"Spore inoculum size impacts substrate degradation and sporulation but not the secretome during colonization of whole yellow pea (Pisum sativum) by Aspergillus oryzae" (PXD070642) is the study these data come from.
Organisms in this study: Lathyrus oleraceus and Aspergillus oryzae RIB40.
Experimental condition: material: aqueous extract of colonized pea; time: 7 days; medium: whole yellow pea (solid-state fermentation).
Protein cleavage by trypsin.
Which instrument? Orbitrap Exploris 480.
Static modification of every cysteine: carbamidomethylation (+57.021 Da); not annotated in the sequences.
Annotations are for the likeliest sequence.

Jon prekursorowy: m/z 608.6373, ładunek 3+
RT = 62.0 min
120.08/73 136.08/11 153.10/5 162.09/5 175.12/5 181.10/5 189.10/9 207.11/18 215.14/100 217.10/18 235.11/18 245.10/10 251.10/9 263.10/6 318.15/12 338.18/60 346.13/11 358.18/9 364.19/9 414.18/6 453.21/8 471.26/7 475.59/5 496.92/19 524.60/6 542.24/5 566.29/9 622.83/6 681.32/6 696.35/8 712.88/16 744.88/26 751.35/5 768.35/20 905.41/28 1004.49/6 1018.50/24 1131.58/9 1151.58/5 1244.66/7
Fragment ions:
120.08	imm F
136.08	imm Y
175.12	y1
207.11	a2
217.10	b2-H2O
235.11	b2
245.10	PM[Oxidation] internal
318.15	b3-H2O
338.18	y2
358.18	PM[Oxidation]L internal
453.21	y3
471.26	PM[Oxidation]LI internal
496.92	y12³⁺
566.29	y4
622.83	y10²⁺
681.32	y5
696.35	y11²⁺
712.88	y12-CH4SO²⁺
744.88	y12²⁺
768.35	y6
905.41	y7
1018.50	y8
1131.58	y9
1244.66	y10
First choice: FSTPM[Oxidation]LIIHSDLDYR (0.99)
PTMs: oxidation on M5
Formula: C82H126N20O25S
Calculated monoisotopic mass: 1822.8924 Da
Error: -1.3 ppm
Share of listed intensity explained: 69%
Bond coverage: 13 of 14
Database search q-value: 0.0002
Species: Aspergillus oryzae
Precursor neutral mass: 1822.890 Da